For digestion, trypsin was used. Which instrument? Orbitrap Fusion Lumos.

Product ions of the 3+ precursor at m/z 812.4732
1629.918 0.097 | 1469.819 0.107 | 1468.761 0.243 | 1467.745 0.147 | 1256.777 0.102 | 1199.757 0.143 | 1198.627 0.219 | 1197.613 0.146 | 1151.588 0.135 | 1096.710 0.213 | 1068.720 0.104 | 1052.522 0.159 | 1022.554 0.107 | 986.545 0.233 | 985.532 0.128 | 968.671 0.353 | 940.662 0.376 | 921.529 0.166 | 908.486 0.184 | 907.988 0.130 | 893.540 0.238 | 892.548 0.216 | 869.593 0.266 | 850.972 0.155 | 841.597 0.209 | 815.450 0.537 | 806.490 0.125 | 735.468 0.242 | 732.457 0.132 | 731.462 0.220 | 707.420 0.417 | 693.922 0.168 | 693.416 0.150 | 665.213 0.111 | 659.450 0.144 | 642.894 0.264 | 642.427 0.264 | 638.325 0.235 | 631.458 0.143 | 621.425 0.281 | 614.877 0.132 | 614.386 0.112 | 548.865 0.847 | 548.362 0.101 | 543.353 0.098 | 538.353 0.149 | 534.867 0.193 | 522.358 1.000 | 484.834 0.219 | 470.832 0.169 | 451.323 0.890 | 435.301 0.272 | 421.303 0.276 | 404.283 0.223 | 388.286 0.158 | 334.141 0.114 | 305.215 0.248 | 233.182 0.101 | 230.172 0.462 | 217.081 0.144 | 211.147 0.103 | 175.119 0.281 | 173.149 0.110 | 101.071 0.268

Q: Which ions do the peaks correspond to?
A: [(451.323, "y1"), (522.358, "y2"), (621.425, "y3"), (735.468, "y4"), (806.490, "y5"), (921.529, "y6"), (1467.745, "y11"), (659.450, "b3"), (869.593, "b5"), (435.301, "b5^2"), (968.671, "b6"), (484.834, "b6^2"), (1096.710, "b7"), (548.865, "b7^2"), (614.386, "b8^2"), (642.894, "b9^2"), (707.420, "b10^2"), (1629.918, "b12"), (815.450, "b12^2"), (850.972, "b13^2"), (907.988, "b14^2"), (543.353, "b2-NH3"), (642.427, "b3-NH3"), (631.458, "a3"), (841.597, "a5"), (940.662, "a6"), (1068.720, "a7"), (217.081, "int TD"), (101.071, "imm Q"), (305.215, "whole tag"), (908.486, "b14^2 13C"), (1468.761, "y11 13C")]

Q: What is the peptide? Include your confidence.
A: [+304.2071]-RVVPLVQMGETDANVAK[+304.2071] (prob. 0.98)